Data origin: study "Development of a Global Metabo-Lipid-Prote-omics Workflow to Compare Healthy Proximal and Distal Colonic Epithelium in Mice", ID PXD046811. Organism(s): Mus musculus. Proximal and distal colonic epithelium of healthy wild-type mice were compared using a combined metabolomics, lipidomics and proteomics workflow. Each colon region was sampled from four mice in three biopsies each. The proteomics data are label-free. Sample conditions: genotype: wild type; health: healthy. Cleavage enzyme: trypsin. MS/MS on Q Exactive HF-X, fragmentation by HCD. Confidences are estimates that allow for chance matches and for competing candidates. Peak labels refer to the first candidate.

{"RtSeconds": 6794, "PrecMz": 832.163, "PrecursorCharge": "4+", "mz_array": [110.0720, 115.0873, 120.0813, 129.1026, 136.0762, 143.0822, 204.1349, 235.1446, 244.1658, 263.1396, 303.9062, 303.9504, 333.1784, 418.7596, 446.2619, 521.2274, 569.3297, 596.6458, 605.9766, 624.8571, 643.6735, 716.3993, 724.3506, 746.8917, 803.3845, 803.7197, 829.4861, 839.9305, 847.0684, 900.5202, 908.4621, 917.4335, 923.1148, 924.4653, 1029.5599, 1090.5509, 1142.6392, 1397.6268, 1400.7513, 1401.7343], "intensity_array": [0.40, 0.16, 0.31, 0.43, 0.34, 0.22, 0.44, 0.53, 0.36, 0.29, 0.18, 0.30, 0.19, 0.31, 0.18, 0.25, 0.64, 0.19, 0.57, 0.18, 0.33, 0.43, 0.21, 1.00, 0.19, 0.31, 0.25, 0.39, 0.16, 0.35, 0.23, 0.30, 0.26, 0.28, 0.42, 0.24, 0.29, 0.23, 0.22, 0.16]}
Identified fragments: y2 +GK (204.1349), y3 +E (333.1784), y4 +L (446.2619), y10 (1090.5509), y15++ (917.4335), b7++ (418.7596), b11++ (624.8571), b13++ +ED (746.8917), b14++ +W (839.9305), b15++ +H (908.4621), b15+++ (605.9766), b16+++ +L (643.6735), b20+++ (803.3845), b21+++ +M (847.0684), b23+++ +VE (923.1148), y1-H2O (129.1026), imm(H) (110.0720), imm(F) (120.0813), b20+++ iso1 (803.7197)
Candidates:
* RRPVVVEPISDEDWHLFC[Carbamidomethyl]GDMVEILEGK (0.90)
Chemical formula: C147H229N39O45S2; Theoretical neutral mass: 3324.6271 Da; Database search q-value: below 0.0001; From protein: Large ribosomal subunit protein uL24m (Mrpl24, Q9CQ06); Organism: Mus musculus; Observed mass: 3324.623 Da; Order not fixed by the main ion series: R1-E7, P8-D11, E12-D13, F17-C18, G19-D20, V22-E23, G27-K28
Further peaks fit a co-eluting peptide: YVEELEALFPDLPK (2+), giving y2 (244.1658), b2 (263.1396), b4 (521.2274), y5 (569.3297), y6 (716.3993), y7 (829.4861), y8 (900.5202), y9 (1029.5599)